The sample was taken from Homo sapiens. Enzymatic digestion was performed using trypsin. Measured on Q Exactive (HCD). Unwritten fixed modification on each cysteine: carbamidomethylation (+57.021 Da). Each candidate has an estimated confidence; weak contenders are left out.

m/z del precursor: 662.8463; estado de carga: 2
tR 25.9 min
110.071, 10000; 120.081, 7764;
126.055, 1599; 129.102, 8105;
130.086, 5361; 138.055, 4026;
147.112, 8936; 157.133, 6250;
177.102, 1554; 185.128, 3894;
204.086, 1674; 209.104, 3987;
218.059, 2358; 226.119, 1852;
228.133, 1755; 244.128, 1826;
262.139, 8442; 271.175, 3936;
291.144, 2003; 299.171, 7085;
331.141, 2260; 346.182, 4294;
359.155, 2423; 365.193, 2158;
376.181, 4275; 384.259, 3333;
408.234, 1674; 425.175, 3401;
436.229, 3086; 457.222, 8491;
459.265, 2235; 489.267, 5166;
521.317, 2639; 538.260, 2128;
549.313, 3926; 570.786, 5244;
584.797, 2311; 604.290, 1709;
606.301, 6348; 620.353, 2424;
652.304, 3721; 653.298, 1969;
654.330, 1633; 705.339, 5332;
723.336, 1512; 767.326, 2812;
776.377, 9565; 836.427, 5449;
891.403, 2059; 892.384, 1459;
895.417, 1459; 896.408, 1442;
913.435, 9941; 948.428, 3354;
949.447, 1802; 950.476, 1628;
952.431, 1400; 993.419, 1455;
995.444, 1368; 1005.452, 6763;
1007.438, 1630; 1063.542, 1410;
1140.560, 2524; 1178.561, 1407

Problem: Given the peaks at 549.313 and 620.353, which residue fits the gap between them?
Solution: The gap equals 71.040 and corresponds to alanine (A), which has a residue mass of 71.037.

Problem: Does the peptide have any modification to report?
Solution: Negative.

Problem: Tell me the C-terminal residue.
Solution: It is lysine (K).

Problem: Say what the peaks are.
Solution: y_1 +K 147.11, y_2 +D 262.14, y_3 +N 376.18, y_4 +L 489.27, y_5 +D 604.29, y_6 +T 705.34, y_7 +A 776.38, y_8 +H 913.44, y_8^2+ 457.22, y_11 +GGI 1140.56, y_11^2+ 570.79, y_12^2+ +A 606.30, b_2 +LA 185.13, b_4 +GG 299.17, b_6 +IH 549.31, b_7 +A 620.35, b_9 +TD 836.43, b_11 +LN 1063.54, y_1-H2O 129.10, y_1-NH3 130.09, y_2-H2O 244.13, y_3-NH3 359.16, y_8-H2O 895.42, y_8-NH3 896.41, a_2 157.13, a_4 271.18, a_6 521.32, p-NH3^2+ 654.33, int(HA) 209.10, int(LN) 228.13, int(GGIH) 365.19, int(HATD) 425.18, immonium H 110.07

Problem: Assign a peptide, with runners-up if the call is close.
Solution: LAGGIHATDLNDK
How sure: 0.99

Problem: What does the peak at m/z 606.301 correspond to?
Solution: Identity of m/z 606.301: y_12^2+ - the last 12 residues (AGGIHATDLNDK), charge 2+.

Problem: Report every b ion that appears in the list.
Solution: b2, b4, b6, b7, b9 and b11.